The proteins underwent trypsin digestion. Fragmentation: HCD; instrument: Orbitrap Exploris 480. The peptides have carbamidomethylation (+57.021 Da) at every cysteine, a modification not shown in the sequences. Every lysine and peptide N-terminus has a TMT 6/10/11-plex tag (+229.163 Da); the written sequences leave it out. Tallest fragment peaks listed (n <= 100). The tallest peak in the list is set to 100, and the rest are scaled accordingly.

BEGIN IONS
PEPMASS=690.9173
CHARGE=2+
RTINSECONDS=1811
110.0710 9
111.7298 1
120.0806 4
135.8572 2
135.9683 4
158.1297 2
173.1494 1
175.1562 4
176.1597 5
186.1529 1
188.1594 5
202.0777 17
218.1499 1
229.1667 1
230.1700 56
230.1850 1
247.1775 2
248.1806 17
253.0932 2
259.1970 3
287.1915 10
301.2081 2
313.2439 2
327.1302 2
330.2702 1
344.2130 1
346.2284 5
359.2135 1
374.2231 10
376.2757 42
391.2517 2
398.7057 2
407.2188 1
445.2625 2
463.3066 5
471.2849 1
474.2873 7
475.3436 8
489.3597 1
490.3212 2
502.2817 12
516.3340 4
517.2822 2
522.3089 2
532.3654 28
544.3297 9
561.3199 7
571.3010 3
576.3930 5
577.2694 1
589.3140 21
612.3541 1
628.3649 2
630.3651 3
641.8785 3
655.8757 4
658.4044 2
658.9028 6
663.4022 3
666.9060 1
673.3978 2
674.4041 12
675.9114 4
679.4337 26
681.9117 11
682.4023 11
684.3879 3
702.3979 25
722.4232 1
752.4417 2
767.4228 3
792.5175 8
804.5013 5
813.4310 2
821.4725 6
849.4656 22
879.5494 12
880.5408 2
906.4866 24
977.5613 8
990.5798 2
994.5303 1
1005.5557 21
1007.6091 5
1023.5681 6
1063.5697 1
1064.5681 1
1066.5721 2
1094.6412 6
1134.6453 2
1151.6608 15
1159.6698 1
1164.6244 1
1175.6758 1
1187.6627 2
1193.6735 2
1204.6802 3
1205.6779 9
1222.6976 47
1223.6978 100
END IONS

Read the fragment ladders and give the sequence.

A precursor at m/z 690.9173 with charge 2+ means a neutral mass of 1379.820 Da.

y ladder as read from the C-terminus, with water plus a proton (19.018) as the base:
y1 376.2757: +357.2579 = K(+229.16)
y2 475.3436: +99.0679 = V
y3 532.3654: +57.0218 = G
y4 679.4337: +147.0683 = F
y5 792.5175: +113.0838 = L/I
y6 879.5494: +87.0319 = S
y7 1007.6091: +128.0597 = Q
y8 1094.6412: +87.0321 = S
MH+ exceeds the last y ion by 286.19, corresponding to G with the terminal +229.16

Reading the b ions from the N-terminus, with a proton (1.007) as the start:
b1 287.1915: +286.1842 = G with the terminal +229.16
b2 374.2231: +87.0316 = S
b3 502.2817: +128.0586 = Q
b4 589.3140: +87.0323 = S
b5 702.3979: +113.0839 = L/I
b6 849.4656: +147.0677 = F
b7 906.4866: +57.0210 = G
b8 1005.5557: +99.0691 = V
Gap from the last b ion to MH+ - H2O: 357.26 = K(+229.16)

The match is the peptide GSQSLFGVK. Its calculated mass is 1379.818 Da. The steps do not tell L from I, so the letters chosen there are not shown by the ladders.

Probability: 99%
Explained peaks:
- 120.0806: F immonium
- 230.1700: whole tag
- 259.1970: a1
- 287.1915: b1
- 346.2284: a2
- 374.2231: b2
- 376.2757: y1
- 474.2873: a3
- 475.3436: y2
- 502.2817: b3
- 532.3654: y3
- 561.3199: a4
- 571.3010: b4-18
- 589.3140: b4
- 674.4041: a5
- 679.4337: y4
- 681.9117: precursor-18^2
- 682.4023: precursor-17^2
- 684.3879: b5-18
- 702.3979: b5
- 792.5175: y5
- 821.4725: a6
- 849.4656: b6
- 879.5494: y6
- 906.4866: b7
- 977.5613: a8
- 990.5798: y7-17
- 1005.5557: b8
- 1007.6091: y7
- 1094.6412: y8